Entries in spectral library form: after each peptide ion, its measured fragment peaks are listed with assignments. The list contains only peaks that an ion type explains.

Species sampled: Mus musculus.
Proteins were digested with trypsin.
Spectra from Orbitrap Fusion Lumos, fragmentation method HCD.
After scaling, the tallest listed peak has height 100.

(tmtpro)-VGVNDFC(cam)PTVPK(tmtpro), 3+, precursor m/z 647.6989
120.081 20 imm F
171.113 4 int PT-CO
181.097 16 int PT-H2O
199.108 6 int PT
230.077 5 int ND
274.690 11 y2++
280.166 5 int PTV-H2O
298.176 1 int PTV
305.215 12 intact tag
341.128 10 int C(cam)PT-H2O
359.139 3 int C(cam)PT
376.289 2 a1+
404.284 14 b1+
451.321 14 y1+
461.305 10 b2+
532.379 3 a3+
548.374 100 y2+
560.374 17 b3+
674.417 8 b4+
748.490 2 y4+
789.444 53 b5+
845.543 11 y5+
908.518 6 a6+
919.486 1 b6-NH3+
936.513 27 b6+
1068.549 8 a7+
1096.544 18 b7+
1276.640 2 b9-H2O+
Estimated probability: 0.99

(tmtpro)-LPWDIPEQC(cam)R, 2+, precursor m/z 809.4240
175.119 8 y1+
227.103 3 int PE
256.145 2 int PW-CO
284.140 3 int PW
305.215 25 intact tag
318.123 3 y2-NH3+
335.149 3 y2+
355.161 6 int PEQ
390.304 40 a1+
399.167 13 int PWD
418.299 83 b1+
446.182 3 y3-NH3+
463.209 14 y3+
512.250 3 int PWDI
515.194 3 int PEQC(cam)
592.252 2 y4+
672.278 17 y5-NH3+
673.436 2 a3+
689.304 31 y5+
701.432 2 b3+
784.382 2 y6-H2O+
785.363 6 y6-NH3+
802.389 100 y6+
816.459 27 b4+
900.386 2 y7-NH3+
917.416 10 y7+
929.543 8 b5+
1103.495 4 y8+
1183.520 4 y9-NH3+
1200.548 92 y9+
Estimated probability: 0.99

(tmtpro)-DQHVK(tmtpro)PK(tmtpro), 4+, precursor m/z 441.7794
110.071 84 imm H
209.140 4 int HV-CO
237.135 2 int HV
266.125 3 int QH
274.690 7 y2++
305.215 41 intact tag
334.669 2 b3-NH3++
343.183 24 b3++
365.193 2 int QHV
392.718 2 b4++
406.247 2 b5+++
420.242 59 b1+
451.320 32 y1+
490.842 26 y3++
520.306 14 a2+
530.363 14 y2-H2O+
532.378 6 int VK(tmtpro)
540.376 9 y4++
548.300 100 b2+
548.373 64 y2+
608.865 3 b5++
657.366 8 a3+
685.360 20 b3+
756.435 2 a4+
784.429 4 b4+
Estimated probability: 0.99